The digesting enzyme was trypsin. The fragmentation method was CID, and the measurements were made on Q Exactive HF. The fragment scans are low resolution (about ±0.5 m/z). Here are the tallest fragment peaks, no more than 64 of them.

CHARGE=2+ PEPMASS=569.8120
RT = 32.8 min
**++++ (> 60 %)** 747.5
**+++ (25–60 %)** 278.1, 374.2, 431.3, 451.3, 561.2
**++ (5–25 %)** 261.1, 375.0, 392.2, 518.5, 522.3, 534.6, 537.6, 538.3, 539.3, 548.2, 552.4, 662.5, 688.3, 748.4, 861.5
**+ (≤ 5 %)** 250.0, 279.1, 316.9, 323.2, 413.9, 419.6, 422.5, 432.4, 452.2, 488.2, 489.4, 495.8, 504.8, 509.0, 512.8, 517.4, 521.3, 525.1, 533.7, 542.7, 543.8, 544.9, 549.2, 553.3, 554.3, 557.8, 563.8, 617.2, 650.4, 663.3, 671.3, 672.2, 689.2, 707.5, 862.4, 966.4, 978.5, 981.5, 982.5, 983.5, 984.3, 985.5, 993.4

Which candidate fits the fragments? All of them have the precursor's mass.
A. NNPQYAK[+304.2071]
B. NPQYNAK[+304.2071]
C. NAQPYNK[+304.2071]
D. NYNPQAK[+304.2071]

D

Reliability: almost certain
Fragment assignments: 250.0 (a(2)) | 261.1 (b(2)-NH3) | 278.1 (b(2)) | 374.2 (b(3)-H2O or y(4)^2) | 392.2 (b(3)) | 431.3 (y(5)^2) | 451.3 (y(1)) | 452.2 (y(1)+i) | 512.8 (y(6)^2) | 522.3 (y(2)) | 561.2 (precursor-H2O^2) | 617.2 (b(5)) | 650.4 (y(3)) | 671.3 (b(6)-NH3) | 672.2 (b(6)-NH3+i) | 688.3 (b(6)) | 689.2 (b(6)+i) | 747.5 (y(4)) | 748.4 (y(4)+i) | 861.5 (y(5)) | 862.4 (y(5)+i)